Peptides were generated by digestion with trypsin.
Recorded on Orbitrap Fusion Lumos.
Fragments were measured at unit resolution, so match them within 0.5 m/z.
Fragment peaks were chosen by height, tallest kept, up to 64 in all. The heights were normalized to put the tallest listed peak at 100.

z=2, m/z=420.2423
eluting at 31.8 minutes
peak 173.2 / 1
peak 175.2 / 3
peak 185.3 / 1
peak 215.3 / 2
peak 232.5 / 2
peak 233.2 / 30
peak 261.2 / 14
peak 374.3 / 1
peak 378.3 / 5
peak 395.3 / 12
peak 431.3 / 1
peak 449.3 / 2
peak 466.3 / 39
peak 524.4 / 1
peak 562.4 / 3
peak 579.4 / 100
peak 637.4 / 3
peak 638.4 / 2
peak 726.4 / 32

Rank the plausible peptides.
LFLAYGR - very strong, 99%

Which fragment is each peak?
y5 = 579.4, y4 = 466.3, y6 = 726.4, a2 = 233.2, b2 = 261.2, y3 = 395.3, y3-NH3 = 378.3, a6 = 637.4, y5-NH3 = 562.4, y1 = 175.2, b3 = 374.3

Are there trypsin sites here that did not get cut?
Missed sites: 0.

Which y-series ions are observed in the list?
y1, y3, y4, y5 and y6.

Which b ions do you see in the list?
b2 and b3.

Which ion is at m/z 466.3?
The identity of the m/z 466.3 peak is y4: the last 4 residues (AYGR), charge 1+.